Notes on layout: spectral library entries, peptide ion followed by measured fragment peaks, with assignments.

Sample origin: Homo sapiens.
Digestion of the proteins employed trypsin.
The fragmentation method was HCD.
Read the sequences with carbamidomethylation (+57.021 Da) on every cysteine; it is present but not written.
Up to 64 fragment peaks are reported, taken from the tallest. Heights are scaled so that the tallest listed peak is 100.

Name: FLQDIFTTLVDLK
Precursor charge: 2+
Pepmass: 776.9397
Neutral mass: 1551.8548
Product m/z, relative abundance, assignment
120.082, 86, immonium F
129.103, 17, y1-H2O
130.087, 9, y1-NH3
136.077, 30, 
147.114, 15, y1
159.093, 7, 
175.088, 20, 
175.121, 19, 
187.088, 6, 
199.109, 7, 
201.125, 10, int DI-CO
203.144, 16, 
221.130, 6, 
229.120, 7, int DI
233.166, 63, a2
242.151, 8, int LQ
244.094, 23, int QD
245.129, 9, 
246.158, 7, 
260.198, 29, y2
261.162, 30, b2
283.146, 37, 
306.162, 17, 
311.141, 7, 
334.157, 18, 
357.178, 19, int LQD
375.228, 27, y3
376.186, 14, 
389.220, 14, b3
398.207, 6, 
462.233, 10, 
474.297, 16, y4
486.237, 9, b4-H2O
487.222, 14, b4-NH3
489.273, 9, 
504.248, 36, b4
572.315, 7, 
587.380, 10, y5
589.338, 19, a5
590.333, 16, 
609.303, 18, 
617.338, 16, b5
637.859, 11, y11-H2O++
652.287, 9, 
688.431, 24, y6
737.398, 12, 
789.478, 39, y7
795.365, 17, 
867.388, 8, 
900.463, 12, 
903.471, 10, 
904.463, 12, 
924.413, 11, 
936.547, 100, y8
1009.536, 9, 
1018.485, 7, 
1033.509, 8, 
1049.632, 18, y9
1053.448, 6, 
1146.545, 7, 
1164.655, 38, y10
1275.690, 10, y11-NH3
1276.689, 11, y11-NH3 isotope
1292.733, 15, y11
Match probability: 99%

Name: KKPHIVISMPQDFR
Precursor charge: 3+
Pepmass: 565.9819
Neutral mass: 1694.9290
Product m/z, relative abundance, assignment
110.072, 9, immonium H
115.087, 4, 
120.081, 10, immonium F
129.102, 28, b2++
136.076, 3, 
147.113, 3, 
173.129, 9, int IS-CO
175.119, 14, y1
185.165, 20, int IV-CO
187.144, 12, 
199.180, 27, 
201.123, 8, int IS
213.160, 5, int IV
215.139, 13, 
226.118, 9, int PQ
227.175, 15, 
235.119, 29, int PH
243.109, 3, 
248.160, 5, 
259.074, 10, 
263.143, 3, 
272.172, 12, 
280.190, 7, 
284.009, 4, 
286.122, 22, 
288.202, 14, 
294.184, 3, b5-NH3++
302.699, 4, b5++
304.132, 13, 
305.161, 4, y2-NH3
313.026, 4, 
322.187, 83, y2
331.666, 18, y5++
338.237, 9, 
341.146, 16, int PQD
343.719, 10, b6-NH3++
348.202, 5, int PHI
352.235, 9, b6++
371.208, 5, 
385.257, 3, 
389.221, 4, 
394.777, 3, 
399.205, 8, 
437.215, 8, y3
447.272, 10, int PHIV
452.297, 7, b8++
544.303, 3, 
548.249, 4, y4-NH3
590.380, 5, 
604.390, 8, b5
645.296, 3, y5-NH3
662.324, 100, y5
684.413, 3, 
688.412, 20, 
703.461, 4, b6
726.351, 9, 
741.422, 15, 
793.373, 10, y6
854.504, 7, 
880.400, 35, y7
886.482, 5, 
967.469, 14, 
993.483, 22, y8
1092.555, 10, y9
Match probability: 99%